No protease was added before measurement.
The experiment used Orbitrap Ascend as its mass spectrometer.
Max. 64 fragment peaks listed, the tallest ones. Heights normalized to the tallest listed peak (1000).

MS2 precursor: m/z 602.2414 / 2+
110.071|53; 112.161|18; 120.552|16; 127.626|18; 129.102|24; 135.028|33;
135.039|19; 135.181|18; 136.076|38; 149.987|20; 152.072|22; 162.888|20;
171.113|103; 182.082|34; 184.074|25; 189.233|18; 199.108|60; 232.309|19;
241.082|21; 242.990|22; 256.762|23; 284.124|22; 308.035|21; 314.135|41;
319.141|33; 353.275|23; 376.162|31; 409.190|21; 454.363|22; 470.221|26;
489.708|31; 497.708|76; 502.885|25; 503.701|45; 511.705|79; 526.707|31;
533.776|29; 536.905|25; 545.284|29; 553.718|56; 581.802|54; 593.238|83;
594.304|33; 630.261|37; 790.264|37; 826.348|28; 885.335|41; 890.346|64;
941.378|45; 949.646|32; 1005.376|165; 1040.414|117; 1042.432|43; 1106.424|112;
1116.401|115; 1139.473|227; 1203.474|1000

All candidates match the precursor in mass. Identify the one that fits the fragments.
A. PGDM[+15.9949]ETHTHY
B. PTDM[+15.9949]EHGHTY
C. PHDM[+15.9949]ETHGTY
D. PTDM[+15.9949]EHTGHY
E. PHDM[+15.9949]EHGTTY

D
How many b and y ions does each candidate match? 6 for A, 8 for B, 4 for C, 11 for D and 4 for E.

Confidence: 95%
Explained peaks: immonium H (110.07); immonium Y (136.08); a_2 (171.11); y_1 (182.08); b_2 (199.11); b_3 (314.14); y_2 (319.14); y_3 (376.16); b_9^2 (511.71); y_9^2 (553.72); precursor-18^2 (593.24); y_7-64 (826.35); b_8 (885.34); y_7 (890.35); y_8-64 (941.38); y_8 (1005.38); y_9-64 (1042.43); y_9 (1106.42); precursor (1203.47)